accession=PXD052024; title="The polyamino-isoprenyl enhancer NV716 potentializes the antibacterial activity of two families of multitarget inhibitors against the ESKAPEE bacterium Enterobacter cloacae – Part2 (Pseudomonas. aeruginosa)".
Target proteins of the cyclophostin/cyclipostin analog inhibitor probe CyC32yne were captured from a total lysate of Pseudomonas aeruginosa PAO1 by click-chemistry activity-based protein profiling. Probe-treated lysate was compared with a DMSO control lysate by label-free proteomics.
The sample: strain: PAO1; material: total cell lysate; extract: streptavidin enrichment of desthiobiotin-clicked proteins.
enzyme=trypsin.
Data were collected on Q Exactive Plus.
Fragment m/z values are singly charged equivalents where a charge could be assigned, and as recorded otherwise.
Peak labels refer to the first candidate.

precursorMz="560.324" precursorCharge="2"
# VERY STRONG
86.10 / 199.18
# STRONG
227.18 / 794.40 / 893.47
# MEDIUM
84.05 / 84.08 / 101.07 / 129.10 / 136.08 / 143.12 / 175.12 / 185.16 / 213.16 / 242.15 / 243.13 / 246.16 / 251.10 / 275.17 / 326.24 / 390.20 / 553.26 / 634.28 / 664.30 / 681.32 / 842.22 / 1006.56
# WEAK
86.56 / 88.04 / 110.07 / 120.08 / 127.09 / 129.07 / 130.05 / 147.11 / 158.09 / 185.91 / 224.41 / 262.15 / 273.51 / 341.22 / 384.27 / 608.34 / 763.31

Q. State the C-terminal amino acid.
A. K (lysine).

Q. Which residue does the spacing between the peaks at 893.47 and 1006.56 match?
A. The residue mass of leucine or isoleucine (L/I) is 113.08, which matches the gap of 113.09.

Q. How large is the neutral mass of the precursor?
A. By the relation M = (m/z − 1.00728) × 2, M is 1118.633 Da.

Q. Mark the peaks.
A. {"147.11": "y1 +K", "275.17": "y3 +GA", "390.20": "y4 +N[+0.9840]", "553.26": "y5 +Y", "681.32": "y6 +Q", "794.40": "y7 +L", "893.47": "y8 +V", "1006.56": "y9 +I", "227.18": "b2 +LI", "326.24": "b3 +V", "129.10": "y1-H2O", "664.30": "y6-NH3", "199.18": "a2", "129.07": "int. GA", "185.16": "int. IV-CO", "213.16": "int. IV", "242.15": "int. LQ", "341.22": "int. VLQ", "84.05": "immonium Q-NH3", "84.08": "immonium K-NH3", "86.10": "immonium L/I", "101.07": "immonium Q", "136.08": "immonium Y"}

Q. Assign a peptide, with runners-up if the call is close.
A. LIVLQYN[+0.9840]GAK
Certainty: 0.99